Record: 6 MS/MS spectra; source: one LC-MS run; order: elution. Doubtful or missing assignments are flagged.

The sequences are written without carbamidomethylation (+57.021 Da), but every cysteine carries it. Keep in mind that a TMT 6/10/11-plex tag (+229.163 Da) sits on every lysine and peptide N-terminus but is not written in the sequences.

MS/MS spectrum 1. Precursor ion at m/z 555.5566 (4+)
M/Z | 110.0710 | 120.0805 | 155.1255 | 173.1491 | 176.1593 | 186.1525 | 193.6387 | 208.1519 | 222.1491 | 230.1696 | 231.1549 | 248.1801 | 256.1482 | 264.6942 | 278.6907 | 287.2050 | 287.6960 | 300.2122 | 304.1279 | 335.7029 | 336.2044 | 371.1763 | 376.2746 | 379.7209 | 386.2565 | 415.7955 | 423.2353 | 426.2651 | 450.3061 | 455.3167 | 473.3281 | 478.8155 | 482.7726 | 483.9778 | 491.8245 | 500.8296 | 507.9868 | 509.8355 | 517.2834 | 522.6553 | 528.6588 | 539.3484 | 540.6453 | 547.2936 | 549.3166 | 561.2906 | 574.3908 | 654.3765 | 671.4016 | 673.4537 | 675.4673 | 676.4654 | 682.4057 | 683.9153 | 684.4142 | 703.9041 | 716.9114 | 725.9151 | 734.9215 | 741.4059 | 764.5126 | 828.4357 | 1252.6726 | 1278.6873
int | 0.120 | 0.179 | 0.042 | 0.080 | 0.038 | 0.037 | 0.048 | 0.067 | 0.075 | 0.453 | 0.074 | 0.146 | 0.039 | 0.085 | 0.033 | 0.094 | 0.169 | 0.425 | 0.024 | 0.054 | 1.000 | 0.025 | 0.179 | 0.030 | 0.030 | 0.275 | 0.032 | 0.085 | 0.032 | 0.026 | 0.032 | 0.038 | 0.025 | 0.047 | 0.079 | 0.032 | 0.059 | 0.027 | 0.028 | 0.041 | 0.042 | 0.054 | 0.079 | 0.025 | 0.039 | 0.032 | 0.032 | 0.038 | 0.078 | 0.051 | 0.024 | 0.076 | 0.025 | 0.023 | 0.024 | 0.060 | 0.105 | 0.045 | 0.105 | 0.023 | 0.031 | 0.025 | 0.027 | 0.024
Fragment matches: Imm-F at 120.0805; b1^2 at 193.6387; b2^2 at 222.1491; tag ion at 230.1696; b3^2 at 278.6907; b4^2 at 336.2044; y1 at 376.2746; y3^2 at 415.7955; b2-NH3 at 426.2651; y4-H2O^2 at 450.3061; internal PK at 455.3167; y5-H2O^2 at 500.8296; y5^2 at 509.8355; b3-NH3 at 539.3484; b4-NH3 at 654.3765; b4 at 671.4016; y8-H2O^2 at 682.4057; y9-H3PO4^2 at 725.9151
Proposed sequence: RGLN[Deamidated]S[Phospho]SFETSPKK
Certainty: 60%
Measured neutral mass: 2218.197 Da

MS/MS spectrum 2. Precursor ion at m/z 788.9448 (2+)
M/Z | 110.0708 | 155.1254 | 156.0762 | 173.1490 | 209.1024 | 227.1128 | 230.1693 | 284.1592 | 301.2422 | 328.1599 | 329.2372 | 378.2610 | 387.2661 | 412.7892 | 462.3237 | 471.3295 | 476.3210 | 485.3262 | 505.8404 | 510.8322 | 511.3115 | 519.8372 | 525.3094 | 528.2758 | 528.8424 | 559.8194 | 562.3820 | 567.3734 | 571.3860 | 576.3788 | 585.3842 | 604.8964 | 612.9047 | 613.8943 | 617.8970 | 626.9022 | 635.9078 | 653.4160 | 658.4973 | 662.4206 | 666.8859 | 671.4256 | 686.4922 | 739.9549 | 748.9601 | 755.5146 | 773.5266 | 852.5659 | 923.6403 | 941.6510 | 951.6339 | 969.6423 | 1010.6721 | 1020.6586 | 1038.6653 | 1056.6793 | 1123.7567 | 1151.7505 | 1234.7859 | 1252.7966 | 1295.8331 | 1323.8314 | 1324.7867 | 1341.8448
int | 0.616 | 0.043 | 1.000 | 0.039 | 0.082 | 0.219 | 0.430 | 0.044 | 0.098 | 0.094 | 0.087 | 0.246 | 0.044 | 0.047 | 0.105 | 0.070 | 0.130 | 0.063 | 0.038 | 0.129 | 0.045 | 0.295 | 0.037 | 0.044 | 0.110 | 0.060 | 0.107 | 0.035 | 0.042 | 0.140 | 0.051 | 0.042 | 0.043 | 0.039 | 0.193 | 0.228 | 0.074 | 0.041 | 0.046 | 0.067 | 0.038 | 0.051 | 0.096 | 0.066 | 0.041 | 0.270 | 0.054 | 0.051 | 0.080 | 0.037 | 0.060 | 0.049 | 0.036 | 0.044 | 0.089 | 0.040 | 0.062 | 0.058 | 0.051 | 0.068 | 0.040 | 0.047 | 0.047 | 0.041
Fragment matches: Imm-H at 110.0708; y1 at 156.0762; y2-H2O at 209.1024; y2 at 227.1128; tag ion at 230.1693; internal PVS at 284.1592; a1 at 301.2422; y3 at 328.1599; b1 at 329.2372; b5-H3PO4^2 at 476.3210; b6-H3PO4^2 at 519.8372; b5^2 at 525.3094; y5 at 528.2758; b6-H2O^2 at 559.8194; b7-H3PO4^2 at 576.3788; b8-H3PO4^2 at 626.9022; a2 at 658.4973; b9-H3PO4^2 at 662.4206; b8-H2O^2 at 666.8859; b2 at 686.4922; p-H3PO4^2 at 739.9549; b3-H3PO4 at 755.5146; b4-H3PO4 at 852.5659; b5-H3PO4 at 951.6339; b6-H3PO4 at 1038.6653; b7-H3PO4 at 1151.7505; b8-H3PO4 at 1252.7966; b9-H3PO4 at 1323.8314
Proposed sequence: VKS[Phospho]PVSLTAH
Certainty: 90%
Alternatives: VKSPVS[Phospho]LTAH (confidence 5%)
Localization is not certain.
Measured neutral mass: 1575.875 Da

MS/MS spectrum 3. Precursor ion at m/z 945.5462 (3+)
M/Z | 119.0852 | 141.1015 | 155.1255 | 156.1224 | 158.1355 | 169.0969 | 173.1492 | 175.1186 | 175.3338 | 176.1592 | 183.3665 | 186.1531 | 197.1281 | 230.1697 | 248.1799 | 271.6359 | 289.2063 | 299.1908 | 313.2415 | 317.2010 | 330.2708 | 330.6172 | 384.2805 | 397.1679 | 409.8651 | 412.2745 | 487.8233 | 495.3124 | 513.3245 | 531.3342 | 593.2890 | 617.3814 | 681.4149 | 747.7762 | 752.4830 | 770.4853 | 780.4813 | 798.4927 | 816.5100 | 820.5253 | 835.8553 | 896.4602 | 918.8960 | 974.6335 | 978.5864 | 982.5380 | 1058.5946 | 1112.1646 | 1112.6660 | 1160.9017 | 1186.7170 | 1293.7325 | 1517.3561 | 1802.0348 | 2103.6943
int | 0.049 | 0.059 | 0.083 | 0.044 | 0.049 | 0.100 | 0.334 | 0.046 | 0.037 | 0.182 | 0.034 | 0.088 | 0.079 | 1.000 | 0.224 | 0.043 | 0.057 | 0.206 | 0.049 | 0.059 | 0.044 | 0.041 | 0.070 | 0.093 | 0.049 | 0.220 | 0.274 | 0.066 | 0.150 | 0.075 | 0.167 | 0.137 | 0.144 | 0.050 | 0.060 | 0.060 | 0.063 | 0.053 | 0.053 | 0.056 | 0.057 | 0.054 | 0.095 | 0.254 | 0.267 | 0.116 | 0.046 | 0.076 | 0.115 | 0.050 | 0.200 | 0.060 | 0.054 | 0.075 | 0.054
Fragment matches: tag ion at 230.1697; b1 at 397.1679; b2-H3PO4 at 412.2745; y5^2 at 487.8233; b3-H3PO4 at 513.3245; b3-H2O at 593.2890; y4 at 617.3814; b5-H3PO4 at 681.4149; b6-H3PO4 at 780.4813; y5 at 974.6335; y12^2 at 978.5864; y15^2 at 1112.1646; y15^2 13C at 1112.6660; y7 at 1186.7170
Proposed sequence: S[Phospho]LTPAVPVESKPDKPSGK selected as M+1
Certainty: 90%
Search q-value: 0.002 | Measured neutral mass: 2833.617 Da (M+1 peak)

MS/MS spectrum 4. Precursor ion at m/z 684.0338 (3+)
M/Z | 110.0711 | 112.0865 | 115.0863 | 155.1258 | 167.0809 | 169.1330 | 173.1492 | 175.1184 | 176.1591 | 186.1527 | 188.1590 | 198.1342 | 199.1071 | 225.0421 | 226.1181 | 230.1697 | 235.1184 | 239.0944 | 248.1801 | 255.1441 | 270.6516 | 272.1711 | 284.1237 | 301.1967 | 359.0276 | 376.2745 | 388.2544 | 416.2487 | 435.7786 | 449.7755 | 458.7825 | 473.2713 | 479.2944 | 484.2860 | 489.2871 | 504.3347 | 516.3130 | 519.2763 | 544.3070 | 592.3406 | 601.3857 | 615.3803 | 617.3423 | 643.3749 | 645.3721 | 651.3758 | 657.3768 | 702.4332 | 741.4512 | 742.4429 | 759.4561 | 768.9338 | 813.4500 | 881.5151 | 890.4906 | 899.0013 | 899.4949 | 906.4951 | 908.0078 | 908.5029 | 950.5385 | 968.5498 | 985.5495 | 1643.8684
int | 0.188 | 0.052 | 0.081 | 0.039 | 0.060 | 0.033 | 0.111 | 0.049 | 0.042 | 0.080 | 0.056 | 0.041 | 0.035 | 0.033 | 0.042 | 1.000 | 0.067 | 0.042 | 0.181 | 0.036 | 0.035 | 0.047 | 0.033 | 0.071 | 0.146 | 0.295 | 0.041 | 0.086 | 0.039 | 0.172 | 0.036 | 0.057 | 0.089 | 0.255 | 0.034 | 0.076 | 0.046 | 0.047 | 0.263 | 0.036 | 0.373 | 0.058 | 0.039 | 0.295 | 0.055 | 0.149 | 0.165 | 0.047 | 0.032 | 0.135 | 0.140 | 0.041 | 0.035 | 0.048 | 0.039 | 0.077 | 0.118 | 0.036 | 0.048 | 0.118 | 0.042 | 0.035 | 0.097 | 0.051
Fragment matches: Imm-R-NH3 at 112.0865; internal TP at 199.1071; internal PQ at 226.1181; tag ion at 230.1697; internal PEG at 284.1237; y3^2 at 301.1967; y1 at 376.2745; a1 at 388.2544; b1 at 416.2487; b6^2 at 449.7755; b2 at 473.2713; b7-H3PO4^2 at 484.2860; y2 at 504.3347; a3 at 516.3130; b3 at 544.3070; y3 at 601.3857; a4 at 615.3803; b4 at 643.3749; p-H3PO4^3 at 651.3758; y4 at 702.4332; y5-H2O at 741.4512; b5 at 742.4429; y5 at 759.4561; y13-H3PO4^2 at 768.9338; b6-NH3 at 881.5151; y7 at 985.5495
Proposed sequence: WGAVVRS[Phospho]PEGTPQK
Certainty: 99%
Measured neutral mass: 2049.080 Da

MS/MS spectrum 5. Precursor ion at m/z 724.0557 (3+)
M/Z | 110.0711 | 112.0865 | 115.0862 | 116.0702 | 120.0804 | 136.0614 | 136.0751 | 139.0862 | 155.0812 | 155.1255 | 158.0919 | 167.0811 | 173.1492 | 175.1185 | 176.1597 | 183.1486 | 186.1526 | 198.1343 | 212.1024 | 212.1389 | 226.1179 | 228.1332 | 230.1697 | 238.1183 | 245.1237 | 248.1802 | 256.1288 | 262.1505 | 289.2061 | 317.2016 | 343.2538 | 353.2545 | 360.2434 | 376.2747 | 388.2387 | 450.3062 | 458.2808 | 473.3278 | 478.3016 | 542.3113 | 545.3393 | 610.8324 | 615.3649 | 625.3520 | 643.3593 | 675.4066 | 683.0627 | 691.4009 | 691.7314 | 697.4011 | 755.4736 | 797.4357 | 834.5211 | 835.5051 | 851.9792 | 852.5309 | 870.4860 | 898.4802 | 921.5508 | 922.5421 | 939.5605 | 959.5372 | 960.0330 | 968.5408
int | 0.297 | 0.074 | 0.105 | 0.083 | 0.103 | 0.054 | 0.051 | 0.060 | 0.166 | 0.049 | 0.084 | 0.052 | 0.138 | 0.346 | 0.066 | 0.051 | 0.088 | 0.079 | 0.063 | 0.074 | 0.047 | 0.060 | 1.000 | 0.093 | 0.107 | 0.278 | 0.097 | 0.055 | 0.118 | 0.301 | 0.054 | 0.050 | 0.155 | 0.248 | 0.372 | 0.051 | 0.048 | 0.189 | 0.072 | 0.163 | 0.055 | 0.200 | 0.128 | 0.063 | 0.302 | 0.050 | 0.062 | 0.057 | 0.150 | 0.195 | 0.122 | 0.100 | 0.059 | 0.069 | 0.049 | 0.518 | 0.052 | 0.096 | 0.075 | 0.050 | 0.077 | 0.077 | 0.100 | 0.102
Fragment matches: Imm-R-NH3 at 112.0865; internal PG at 155.0812; y1-NH3 at 158.0919; y1 at 175.1185; internal APG at 226.1179; tag ion at 230.1697; internal PGT-H2O at 238.1183; y2-NH3 at 245.1237; internal PGT at 256.1288; y2 at 262.1505; a1 at 289.2061; b1 at 317.2016; a2 at 360.2434; b2 at 388.2387; internal PPLGL at 478.3016; b4 at 542.3113; y5 at 545.3393; b11-H3PO4^2 at 610.8324; a5 at 615.3649; b5-H2O at 625.3520; b5 at 643.3593; p-H3PO4^3 at 691.4009; y7 at 755.4736; b7 at 797.4357; y8-H2O at 834.5211; y8-NH3 at 835.5051; y8 at 852.5309; a8 at 870.4860; b8 at 898.4802; y9-H3PO4 at 921.5508
Proposed sequence: SAPGTPGTPRS[Phospho]PPLGLISR
Certainty: 90%
Alternatives: SAPGTPGT[Phospho]PRSPPLGLISR (confidence 5%)
Localization is not certain.
Measured neutral mass: 2169.145 Da

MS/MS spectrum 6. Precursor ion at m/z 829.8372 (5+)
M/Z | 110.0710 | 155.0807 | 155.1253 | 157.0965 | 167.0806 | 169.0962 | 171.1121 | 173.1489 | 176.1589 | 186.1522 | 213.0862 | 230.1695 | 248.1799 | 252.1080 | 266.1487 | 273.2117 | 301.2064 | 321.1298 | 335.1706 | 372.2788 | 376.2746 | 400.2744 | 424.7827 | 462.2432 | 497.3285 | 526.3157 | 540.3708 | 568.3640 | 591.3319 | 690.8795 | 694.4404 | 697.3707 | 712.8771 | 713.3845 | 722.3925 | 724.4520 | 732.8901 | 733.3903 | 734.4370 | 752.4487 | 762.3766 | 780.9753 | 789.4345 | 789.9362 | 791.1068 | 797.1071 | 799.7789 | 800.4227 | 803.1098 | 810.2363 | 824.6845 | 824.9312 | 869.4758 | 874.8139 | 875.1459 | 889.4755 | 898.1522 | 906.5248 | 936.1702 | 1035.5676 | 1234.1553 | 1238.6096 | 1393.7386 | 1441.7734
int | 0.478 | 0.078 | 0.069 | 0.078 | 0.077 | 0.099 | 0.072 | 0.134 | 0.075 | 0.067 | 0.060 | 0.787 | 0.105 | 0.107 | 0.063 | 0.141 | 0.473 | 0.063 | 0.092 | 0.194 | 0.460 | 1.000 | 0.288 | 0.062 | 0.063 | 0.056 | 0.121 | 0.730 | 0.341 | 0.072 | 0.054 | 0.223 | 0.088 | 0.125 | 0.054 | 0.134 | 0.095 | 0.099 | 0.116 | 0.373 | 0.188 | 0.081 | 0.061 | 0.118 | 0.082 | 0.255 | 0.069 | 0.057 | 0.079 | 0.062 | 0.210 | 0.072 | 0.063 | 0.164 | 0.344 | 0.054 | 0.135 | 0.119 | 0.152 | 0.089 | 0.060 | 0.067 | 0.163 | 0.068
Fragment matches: Imm-H at 110.0710; internal PG at 155.0807; internal GV at 157.0965; internal PA at 169.0962; internal LG at 171.1121; internal PD at 213.0862; tag ion at 230.1695; internal HN at 252.1080; internal PAP at 266.1487; a1 at 273.2117; b1 at 301.2064; a2 at 372.2788; y1 at 376.2746; b2 at 400.2744; y3^2 at 424.7827; b3 at 497.3285; a4 at 540.3708; b4 at 568.3640; y6^2 at 591.3319; y8^2 at 697.3707; b13-H3PO4^2 at 712.8771; b13-H3PO4^2 13C at 713.3845; a6 at 724.4520; y9^2 at 732.8901; y9^2 13C at 733.3903; b6-H2O at 734.4370; b6 at 752.4487; y10^2 at 789.4345; y10^2 13C at 789.9362; y21^3 at 874.8139; y21^3 13C at 875.1459; b8 at 906.5248; y16^2 at 1035.5676; y8 at 1393.7386
Proposed sequence: AVPAPSPGPTHNS[Phospho]PELGRPPAAGVLAPDMSDKDK selected as M+1
Certainty: 70%
Alternatives: AVPAPSPGPT[Phospho]HNSPELGRPPAAGVLAPDMSDKDK selected as M+1 (confidence 20%)
Localization is not certain.
Measured neutral mass: 4144.150 Da (M+1 peak)

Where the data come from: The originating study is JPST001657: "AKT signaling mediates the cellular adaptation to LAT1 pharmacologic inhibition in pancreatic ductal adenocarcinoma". Derived from Homo sapiens. The proteins had been digested by trypsin. The data come from Q Exactive.